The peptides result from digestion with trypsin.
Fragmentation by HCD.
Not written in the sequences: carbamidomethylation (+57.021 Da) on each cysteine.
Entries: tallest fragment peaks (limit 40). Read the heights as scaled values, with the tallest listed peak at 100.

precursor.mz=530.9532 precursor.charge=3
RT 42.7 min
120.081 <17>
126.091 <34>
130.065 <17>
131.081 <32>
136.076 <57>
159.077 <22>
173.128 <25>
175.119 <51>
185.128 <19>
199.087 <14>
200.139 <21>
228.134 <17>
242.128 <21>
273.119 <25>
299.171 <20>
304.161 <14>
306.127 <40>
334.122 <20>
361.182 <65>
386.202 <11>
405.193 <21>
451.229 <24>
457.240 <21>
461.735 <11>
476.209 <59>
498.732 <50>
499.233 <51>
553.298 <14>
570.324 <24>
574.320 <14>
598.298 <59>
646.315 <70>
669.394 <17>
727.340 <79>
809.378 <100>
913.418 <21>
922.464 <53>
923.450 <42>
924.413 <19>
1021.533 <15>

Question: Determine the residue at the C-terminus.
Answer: Arginine (R)

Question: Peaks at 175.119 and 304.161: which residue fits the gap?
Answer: A gap of 129.042 fits glutamate (E), residue mass 129.043.

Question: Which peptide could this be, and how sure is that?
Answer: SANIALVLYK[+42.0106]DGER
Est. probability: 0.90

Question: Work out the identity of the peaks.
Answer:
* 175.119 = y1
* 304.161 = y2
* 361.182 = y3
* 476.209 = y4
* 646.315 = y5
* 809.378 = y6
* 405.193 = y6++
* 922.464 = y7
* 461.735 = y7++
* 1021.533 = y8
* 159.077 = b2
* 273.119 = b3
* 386.202 = b4
* 457.240 = b5
* 570.324 = b6
* 669.394 = b7
* 553.298 = b6-NH3
* 131.081 = a2
* 185.128 = internal-IA
* 200.139 = internal-NI-CO
* 228.134 = internal-NI
* 299.171 = internal-ANI
* 126.091 = immonium K(ac)-NH3
* 136.076 = immonium Y

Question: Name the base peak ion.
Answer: What appears at m/z 809.378 is y6, namely the last 6 residues (YKDGER), charge 1+.

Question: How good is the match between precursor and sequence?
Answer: theoretical_mz=530.9544; error=-2.2 ppm.

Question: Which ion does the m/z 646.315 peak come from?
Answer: Identity of m/z 646.315: y5 - the last 5 residues (KDGER), charge 1+.